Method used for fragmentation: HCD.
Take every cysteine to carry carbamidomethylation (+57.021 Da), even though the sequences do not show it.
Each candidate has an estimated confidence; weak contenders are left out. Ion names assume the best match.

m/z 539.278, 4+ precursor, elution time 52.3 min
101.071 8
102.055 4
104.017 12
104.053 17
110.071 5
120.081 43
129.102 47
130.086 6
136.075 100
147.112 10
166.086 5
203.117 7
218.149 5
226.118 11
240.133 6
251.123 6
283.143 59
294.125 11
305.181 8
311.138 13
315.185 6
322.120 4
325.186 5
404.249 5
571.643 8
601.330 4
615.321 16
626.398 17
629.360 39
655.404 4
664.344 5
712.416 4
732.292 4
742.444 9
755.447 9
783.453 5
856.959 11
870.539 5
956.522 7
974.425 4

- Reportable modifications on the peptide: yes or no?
  Negative.

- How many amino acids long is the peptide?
  Residues: 19.

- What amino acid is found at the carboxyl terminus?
  The residue is lysine (K).

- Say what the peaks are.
  101.07 = Q immonium, 102.06 = E immonium, 104.05 = M immonium, 120.08 = F immonium, 129.10 = y1-H2O, 130.09 = y1-NH3, 136.08 = Y immonium, 147.11 = y1, 218.15 = y2, 226.12 = internal PQ, 283.14 = a2, 305.18 = y3, 311.14 = b2, 315.19 = y6 2+, 325.19 = internal PQV, 404.25 = y4, 571.64 = y16 3+, 615.32 = y17 3+, 629.36 = y6, 664.34 = y18 3+, 742.44 = y7, 856.96 = y16 2+, 870.54 = y8

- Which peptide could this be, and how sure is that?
  YFMGDKDGQLEKLPQVSAK - high